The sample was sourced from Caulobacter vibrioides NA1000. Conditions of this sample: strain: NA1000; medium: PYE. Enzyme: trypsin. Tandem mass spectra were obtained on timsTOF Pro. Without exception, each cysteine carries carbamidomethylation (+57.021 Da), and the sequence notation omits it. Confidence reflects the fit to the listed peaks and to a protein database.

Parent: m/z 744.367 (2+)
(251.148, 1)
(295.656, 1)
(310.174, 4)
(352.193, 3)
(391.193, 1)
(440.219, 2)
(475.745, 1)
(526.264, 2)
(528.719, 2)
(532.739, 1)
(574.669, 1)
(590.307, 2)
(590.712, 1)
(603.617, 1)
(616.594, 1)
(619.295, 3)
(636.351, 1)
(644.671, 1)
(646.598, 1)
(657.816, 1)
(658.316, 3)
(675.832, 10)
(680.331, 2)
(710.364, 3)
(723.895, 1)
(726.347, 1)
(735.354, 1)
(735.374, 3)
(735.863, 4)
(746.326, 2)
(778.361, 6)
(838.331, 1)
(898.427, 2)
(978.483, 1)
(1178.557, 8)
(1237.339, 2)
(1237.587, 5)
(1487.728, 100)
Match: HLTTHGMTVAEYK (confident)
Elemental formula: C65H102N18O20S | Theoretical neutral mass: 1486.7238 Da | Intensity explained: 83% | Backbone bonds with an ion: 8 of 12 | Organism: Caulobacter vibrioides | Measured neutral mass: 1486.719 Da | Order taken from the database: T4-H5, G6-M7, A10-E11, Y12-K13
Identified fragments:
(251.148, 1) = b2
(295.656, 1) = ?
(310.174, 4) = y2
(352.193, 3) = b3
(391.193, 1) = ?
(440.219, 2) = b8++
(475.745, 1) = ?
(526.264, 2) = ?
(528.719, 2) = ?
(532.739, 1) = ?
(574.669, 1) = ?
(590.307, 2) = b5
(590.712, 1) = ?
(603.617, 1) = ?
(616.594, 1) = ?
(619.295, 3) = y11++
(636.351, 1) = ?
(644.671, 1) = ?
(646.598, 1) = ?
(657.816, 1) = ?
(658.316, 3) = ?
(675.832, 10) = y12++
(680.331, 2) = ?
(710.364, 3) = y6
(723.895, 1) = ?
(726.347, 1) = ?
(735.354, 1) = ?
(735.374, 3) = parent-H2O++
(735.863, 4) = parent-NH3++
(746.326, 2) = ?
(778.361, 6) = b7
(838.331, 1) = ?
(898.427, 2) = y8
(978.483, 1) = b9
(1178.557, 8) = b11
(1237.339, 2) = ?
(1237.587, 5) = y11
(1487.728, 100) = parent